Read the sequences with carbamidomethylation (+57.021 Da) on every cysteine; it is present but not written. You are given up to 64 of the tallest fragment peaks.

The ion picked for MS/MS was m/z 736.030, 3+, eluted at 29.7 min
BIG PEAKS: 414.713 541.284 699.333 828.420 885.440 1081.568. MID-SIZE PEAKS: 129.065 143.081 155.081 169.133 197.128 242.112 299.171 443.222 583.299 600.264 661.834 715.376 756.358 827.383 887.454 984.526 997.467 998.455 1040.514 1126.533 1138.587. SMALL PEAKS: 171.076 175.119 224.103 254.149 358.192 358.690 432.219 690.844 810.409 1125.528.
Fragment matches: [(129.065, "b(2)"), (143.081, "int. P(+15.99)G-CO"), (155.081, "int. GP"), (169.133, "int. PV-CO"), (171.076, "int. P(+15.99)G"), (175.119, "y(1)"), (197.128, "int. PV"), (224.103, "b(3)-H2O"), (242.112, "b(3)"), (254.149, "int. VGP"), (299.171, "int. P(+15.99)GK"), (358.192, "y(7)++"), (414.713, "y(8)++"), (432.219, "y(4)"), (443.222, "y(9)++"), (541.284, "y(11)++"), (600.264, "int. P(+15.99)GKDGE"), (661.834, "y(14)++"), (715.376, "y(7)"), (810.409, "y(8)-H2O"), (827.383, "b(9)"), (828.420, "y(8)"), (885.440, "y(9)"), (984.526, "y(10)"), (1081.568, "y(11)"), (1125.528, "b(13)"), (1126.533, "b(13) M+1"), (1138.587, "y(12)")]
Candidate: GAP(+15.99)GKDGEVGPSGPVGP(+15.99)P(+15.99)GLAGER (70%)
Neutral mass: 2205.068 Da

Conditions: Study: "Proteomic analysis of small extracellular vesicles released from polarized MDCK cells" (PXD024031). Taxon: Canis lupus familiaris. Recorded for this sample: strain: MDCK; material: small extracellular vesicles (100,000 g pellet) from conditioned medium; medium: culture medium without fetal bovine serum. Proteolytic enzyme: trypsin. Instrument = Q Exactive.